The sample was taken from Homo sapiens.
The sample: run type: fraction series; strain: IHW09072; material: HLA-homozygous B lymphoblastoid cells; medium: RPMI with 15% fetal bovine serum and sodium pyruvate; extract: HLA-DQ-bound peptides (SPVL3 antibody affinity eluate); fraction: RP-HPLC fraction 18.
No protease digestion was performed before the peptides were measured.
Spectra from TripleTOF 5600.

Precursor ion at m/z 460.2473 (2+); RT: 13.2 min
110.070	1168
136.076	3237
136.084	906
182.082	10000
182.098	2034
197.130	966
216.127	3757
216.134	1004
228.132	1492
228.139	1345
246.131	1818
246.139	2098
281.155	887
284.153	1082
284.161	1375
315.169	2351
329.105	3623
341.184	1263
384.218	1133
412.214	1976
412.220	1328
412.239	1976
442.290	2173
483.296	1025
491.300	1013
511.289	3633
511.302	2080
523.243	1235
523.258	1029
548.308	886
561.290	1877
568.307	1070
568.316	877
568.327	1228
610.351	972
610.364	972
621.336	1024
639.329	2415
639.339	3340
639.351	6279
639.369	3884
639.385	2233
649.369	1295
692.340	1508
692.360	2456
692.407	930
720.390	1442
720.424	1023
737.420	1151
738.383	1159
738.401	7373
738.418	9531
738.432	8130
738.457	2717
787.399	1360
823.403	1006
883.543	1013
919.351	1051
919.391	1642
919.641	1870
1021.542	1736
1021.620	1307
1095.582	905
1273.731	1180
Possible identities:
- VQPVSGAVY, 0.98
Formula: C42H66N10O13; Calculated monoisotopic mass: 918.4811 Da; Share of listed intensity explained: 35%; Cleavages seen: 5 of 8; Precursor neutral mass: 918.480 Da
Annotated peaks:
  136.076 immonium Y
  182.082 y1
  228.132 b2
  281.155 y2
  284.161 int. PVS
  315.169 int. VSGA
  341.184 int. PVSG
  412.220 int. QPVS
  483.296 a5
  511.289 b5
  568.307 b6
  621.336 b7-H2O
  639.351 b7
  692.360 y7
  720.390 b8-H2O
  738.418 b8